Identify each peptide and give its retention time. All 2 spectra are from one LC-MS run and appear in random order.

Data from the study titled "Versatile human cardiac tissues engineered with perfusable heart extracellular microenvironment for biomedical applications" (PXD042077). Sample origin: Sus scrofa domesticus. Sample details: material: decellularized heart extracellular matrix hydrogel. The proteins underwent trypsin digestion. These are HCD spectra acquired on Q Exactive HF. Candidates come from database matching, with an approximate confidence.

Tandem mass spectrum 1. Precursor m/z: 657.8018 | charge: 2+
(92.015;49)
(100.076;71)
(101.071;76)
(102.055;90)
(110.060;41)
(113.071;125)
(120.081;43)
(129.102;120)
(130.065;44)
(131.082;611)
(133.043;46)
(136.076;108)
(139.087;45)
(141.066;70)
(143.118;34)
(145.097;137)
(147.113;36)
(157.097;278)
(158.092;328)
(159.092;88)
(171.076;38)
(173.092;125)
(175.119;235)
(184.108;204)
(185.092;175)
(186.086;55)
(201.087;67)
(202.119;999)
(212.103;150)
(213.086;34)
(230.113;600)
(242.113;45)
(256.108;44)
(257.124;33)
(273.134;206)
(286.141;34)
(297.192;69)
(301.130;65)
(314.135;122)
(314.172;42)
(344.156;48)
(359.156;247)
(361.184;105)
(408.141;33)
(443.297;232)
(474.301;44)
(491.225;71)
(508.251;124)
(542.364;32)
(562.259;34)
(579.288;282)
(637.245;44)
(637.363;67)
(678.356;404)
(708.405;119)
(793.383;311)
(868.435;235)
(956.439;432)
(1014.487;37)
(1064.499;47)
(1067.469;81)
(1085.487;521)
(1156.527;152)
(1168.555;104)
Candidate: [Carbamidomethyl]-TAEYDVAFGER
Estimated confidence: 0.85
Lower-ranked matches: another sequence or form (0.15)
Peaks accounted for: 102.055 is Imm-E, 120.081 is Imm-F, 131.082 is a1, 136.076 is Imm-Y, 158.092 is y1-NH3, 173.092 is int. AE-CO, 175.119 is y1, 201.087 is int. AE, 202.119 is a2, 212.103 is b2-H2O, 230.113 is b2, 286.141 is int. DVA, 344.156 is y3-NH3, 359.156 is b3, 361.184 is y3, 408.141 is int. EYD, 491.225 is y4-NH3, 508.251 is y4, 562.259 is y5-NH3, 579.288 is y5, 637.245 is b5, 678.356 is y6, 793.383 is y7, 956.439 is y8, 1067.469 is y9-H2O, 1085.487 is y9, 1156.527 is y10
RT (min): 36.3

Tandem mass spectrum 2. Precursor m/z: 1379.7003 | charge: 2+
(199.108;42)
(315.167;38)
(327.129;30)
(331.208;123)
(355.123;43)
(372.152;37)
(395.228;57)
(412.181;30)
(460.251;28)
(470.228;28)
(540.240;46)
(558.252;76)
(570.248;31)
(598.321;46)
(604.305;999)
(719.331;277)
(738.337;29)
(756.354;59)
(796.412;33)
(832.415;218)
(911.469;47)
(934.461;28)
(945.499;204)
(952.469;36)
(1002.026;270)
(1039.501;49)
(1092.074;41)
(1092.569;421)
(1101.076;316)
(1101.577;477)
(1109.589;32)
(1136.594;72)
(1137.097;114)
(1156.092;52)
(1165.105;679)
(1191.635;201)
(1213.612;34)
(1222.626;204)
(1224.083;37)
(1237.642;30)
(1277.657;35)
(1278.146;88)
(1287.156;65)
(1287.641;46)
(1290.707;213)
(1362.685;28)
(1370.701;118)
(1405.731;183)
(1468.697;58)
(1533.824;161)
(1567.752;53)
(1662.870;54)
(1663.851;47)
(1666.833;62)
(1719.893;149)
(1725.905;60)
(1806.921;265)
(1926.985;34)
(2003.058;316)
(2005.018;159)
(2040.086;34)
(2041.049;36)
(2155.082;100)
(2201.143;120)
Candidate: SVQN[Deamidated]GAPTPVSGEKDVVFLIDGSEGVR
Estimated confidence: 0.99
Peaks accounted for: 199.108 is int. PT, 315.167 is b3, 331.208 is y3, 372.152 is int. QN[Deamidated]GA, 395.228 is int. PTPV, 412.181 is b4-H2O, 460.251 is y4, 470.228 is int. PVSGE, 540.240 is b6-H2O, 558.252 is b6, 598.321 is int. PVSGEK, 604.305 is y6, 719.331 is y7, 738.337 is b8-H2O, 756.354 is b8, 832.415 is y8, 934.461 is b10-H2O, 945.499 is y9, 952.469 is b10, 1002.026 is y19^2, 1039.501 is b11, 1092.074 is y21-H2O^2, 1092.569 is y10, 1101.076 is y21^2, 1101.577 is y21^2+i, 1136.594 is y22^2, 1137.097 is y22^2+i, 1156.092 is y23-H2O^2, 1165.105 is y23^2, 1191.635 is y11, 1213.612 is y24-H2O^2, 1222.626 is y24^2, 1278.146 is y25-NH3^2, 1290.707 is y12, 1370.701 is prec-H2O^2, 1405.731 is y13, 1468.697 is b15, 1533.824 is y14, 1567.752 is b16, 1662.870 is y15, 1666.833 is b17, 1719.893 is y16, 1806.921 is y17, 1926.985 is b19, 2003.058 is y19, 2155.082 is b21, 2201.143 is y21
RT (min): 41.8